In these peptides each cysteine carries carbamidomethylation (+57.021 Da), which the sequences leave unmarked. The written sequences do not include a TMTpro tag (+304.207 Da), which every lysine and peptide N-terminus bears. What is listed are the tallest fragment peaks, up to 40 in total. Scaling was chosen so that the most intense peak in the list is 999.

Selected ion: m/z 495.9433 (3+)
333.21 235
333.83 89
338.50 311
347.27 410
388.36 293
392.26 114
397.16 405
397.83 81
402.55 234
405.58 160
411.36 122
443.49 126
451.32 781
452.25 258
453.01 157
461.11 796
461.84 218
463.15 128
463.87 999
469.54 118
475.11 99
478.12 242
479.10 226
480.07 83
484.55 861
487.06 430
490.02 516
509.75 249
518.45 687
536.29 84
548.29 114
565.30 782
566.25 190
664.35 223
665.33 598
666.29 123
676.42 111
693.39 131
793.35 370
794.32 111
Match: SSGEQQNK, probability 0.99
Molecular formula: C49[13C]14H106N14[15N]4O22
Precursor mass error: +0.0 ppm
Explained intensity: 55%
Bonds covered: 6 of 7
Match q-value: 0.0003
Source protein: Death domain-associated protein 6 (DAXX, Q9UER7)
Residues: 517-524
Measured neutral mass: 1484.808 Da
Annotated peaks:
b6++ 461.11
y2 565.30
y1 451.32
b7++ 518.45
b4 665.33
precursor-H2O+++ 490.02
y3++ 347.27
b5++ 397.16
b5 793.35
y1 iso1 452.25
b4++ 333.21
y2 iso1 566.25
y3 693.39
b4 iso1 666.29
y4++ 411.36
b1 392.26
b5 iso1 794.32
b3 536.29

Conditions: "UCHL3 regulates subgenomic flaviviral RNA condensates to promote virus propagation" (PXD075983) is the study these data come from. Source species: Homo sapiens. The study asks which host proteins associate with Zika virus subgenomic flaviviral RNA (sfRNA) during infection. HEK293 cells expressing a BoxB-tagged sfRNA or a control RNA motif together with the BASU biotin ligase were infected with Zika virus or mock-infected, and biotinylated proteins were captured on streptavidin and quantified by isobaric-labelled LC-MS/MS. Sample details: strain: HEK293; material: streptavidin pulldown of cell lysate; extract: biotinylated proteins (BASU proximity labelling, streptavidin enrichment); mixed conditions: ZIKV sfRNA-BoxB or control RNA motif, Zika virus or mock infection. Protein cleavage by trypsin. Precursors were fragmented using CID; instrument: Q Exactive HF. Fragment m/z values are accurate only to about 0.5.